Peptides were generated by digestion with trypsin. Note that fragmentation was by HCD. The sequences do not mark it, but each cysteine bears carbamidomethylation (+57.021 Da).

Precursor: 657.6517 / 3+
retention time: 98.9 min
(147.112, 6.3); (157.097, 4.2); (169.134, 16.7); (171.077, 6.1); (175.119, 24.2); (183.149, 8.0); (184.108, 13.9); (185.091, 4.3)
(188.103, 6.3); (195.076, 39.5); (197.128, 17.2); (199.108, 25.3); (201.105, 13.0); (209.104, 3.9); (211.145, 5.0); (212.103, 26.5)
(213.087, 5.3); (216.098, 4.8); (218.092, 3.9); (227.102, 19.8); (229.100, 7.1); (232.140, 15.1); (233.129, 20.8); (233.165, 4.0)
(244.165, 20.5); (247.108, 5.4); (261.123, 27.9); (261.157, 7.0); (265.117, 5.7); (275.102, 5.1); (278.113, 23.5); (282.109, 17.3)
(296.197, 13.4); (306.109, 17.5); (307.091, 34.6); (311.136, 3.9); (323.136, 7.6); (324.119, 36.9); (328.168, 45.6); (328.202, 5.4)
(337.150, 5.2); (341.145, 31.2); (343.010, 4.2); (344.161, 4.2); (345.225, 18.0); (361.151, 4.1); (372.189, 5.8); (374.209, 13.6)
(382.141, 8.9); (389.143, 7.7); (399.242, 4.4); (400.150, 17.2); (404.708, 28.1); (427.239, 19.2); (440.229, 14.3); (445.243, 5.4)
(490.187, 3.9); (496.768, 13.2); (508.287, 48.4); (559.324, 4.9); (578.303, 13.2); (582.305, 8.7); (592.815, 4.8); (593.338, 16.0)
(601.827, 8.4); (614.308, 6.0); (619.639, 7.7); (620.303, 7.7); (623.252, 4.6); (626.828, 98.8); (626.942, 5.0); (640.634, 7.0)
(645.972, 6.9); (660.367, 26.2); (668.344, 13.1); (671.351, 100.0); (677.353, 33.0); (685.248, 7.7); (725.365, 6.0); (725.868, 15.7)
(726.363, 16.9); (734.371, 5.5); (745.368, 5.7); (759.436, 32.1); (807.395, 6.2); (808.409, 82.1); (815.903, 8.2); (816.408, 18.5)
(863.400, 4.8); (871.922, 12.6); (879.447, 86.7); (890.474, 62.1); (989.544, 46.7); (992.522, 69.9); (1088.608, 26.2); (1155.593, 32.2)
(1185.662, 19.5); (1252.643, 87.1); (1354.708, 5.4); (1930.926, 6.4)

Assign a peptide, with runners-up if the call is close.
NPEYNTPYLAHYYIGR
Estimated confidence: 99%

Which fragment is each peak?
175.119 (y1), 232.140 (y2), 345.225 (y3), 508.287 (y4), 671.351 (y5), 808.409 (y6), 404.708 (y6^2+), 879.447 (y7), 440.229 (y7^2+), 992.522 (y8), 496.768 (y8^2+), 1155.593 (y9), 578.303 (y9^2+), 1252.643 (y10), 626.828 (y10^2+), 677.353 (y11^2+), 734.371 (y12^2+), 815.903 (y13^2+), 619.639 (y15^3+), 212.103 (b2), 341.145 (b3), 668.344 (y11-H2O^2+), 725.365 (y12-H2O^2+), 807.395 (y13-NH3^2+), 195.076 (b2-NH3), 323.136 (b3-H2O), 324.119 (b3-NH3), 184.108 (a2), 188.103 (int NT-CO), 199.108 (int TP), 209.104 (int AH), 216.098 (int NT), 227.102 (int PE), 233.129 (int PY-CO), 261.123 (int PY), 278.113 (int YN), 374.209 (int PYL), 445.243 (int PYLA), 582.305 (int PYLAH), 745.368 (int PYLAHY)